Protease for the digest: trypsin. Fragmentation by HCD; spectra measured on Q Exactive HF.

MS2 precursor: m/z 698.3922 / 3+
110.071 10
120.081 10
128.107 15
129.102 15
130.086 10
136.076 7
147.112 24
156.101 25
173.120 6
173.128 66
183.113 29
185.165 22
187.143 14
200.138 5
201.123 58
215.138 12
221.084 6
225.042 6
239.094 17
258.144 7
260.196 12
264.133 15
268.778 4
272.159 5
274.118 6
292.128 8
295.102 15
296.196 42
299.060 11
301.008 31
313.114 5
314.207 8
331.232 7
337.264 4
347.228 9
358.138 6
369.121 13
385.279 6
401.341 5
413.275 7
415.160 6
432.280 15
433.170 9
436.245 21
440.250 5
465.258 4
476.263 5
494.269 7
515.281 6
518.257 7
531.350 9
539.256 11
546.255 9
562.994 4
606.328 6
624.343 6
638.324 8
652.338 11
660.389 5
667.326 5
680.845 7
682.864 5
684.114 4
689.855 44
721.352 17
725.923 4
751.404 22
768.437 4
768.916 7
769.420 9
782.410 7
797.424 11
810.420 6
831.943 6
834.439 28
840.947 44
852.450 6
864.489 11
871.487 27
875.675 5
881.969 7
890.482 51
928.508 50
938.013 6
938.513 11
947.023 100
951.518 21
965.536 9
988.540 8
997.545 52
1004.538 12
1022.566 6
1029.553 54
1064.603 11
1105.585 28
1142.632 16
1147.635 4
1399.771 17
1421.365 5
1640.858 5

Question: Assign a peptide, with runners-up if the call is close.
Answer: VTLVSGHGK(lac)ITGPNEVTALK - 0.90

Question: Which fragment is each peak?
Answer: y18++ 947.023, a2+ 173.128, b2+ 201.123, y10+ 1029.553, y19++ 997.545, y17++ 890.482, y9+ 928.508, y16++ 840.947, b3-H2O+ 296.196, b2-H2O+ 183.113, y8+ 871.487, y1+ 147.112, b8+ 751.404, y8++ 436.245, b9+ 951.518, y13+ 1399.771, y11+ 1142.632, y4+ 432.280, y1-H2O+ 129.102, internal TL-CO 187.143, y2+ 260.196, internal TL 215.138, b10+ 1064.603, y18-NH3++ 938.513, y15++ 797.424, y1-NH3+ 130.086, imm. H 110.071, y5+ 531.350, y14++ iso1 769.420, b3+ 314.207, y19-H2O++ 988.540, b4+ 413.275, b17++ 881.969, y3+ 331.232, internal GK(lac) 258.144, y14++ 768.916, y16-H2O++ 831.943, y10++ 515.281, y18-H2O++ 938.013, a4+ 385.279, internal ITG 272.159, y6+ 660.389, b9++ 476.263, b11-H2O+ 1147.635

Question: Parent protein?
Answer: Dihydrolipoyl dehydrogenase (LOC113213499, A0A9C6WWR8, Frankliniella occidentalis), residues 146 to 165 (shared; other genes: 1).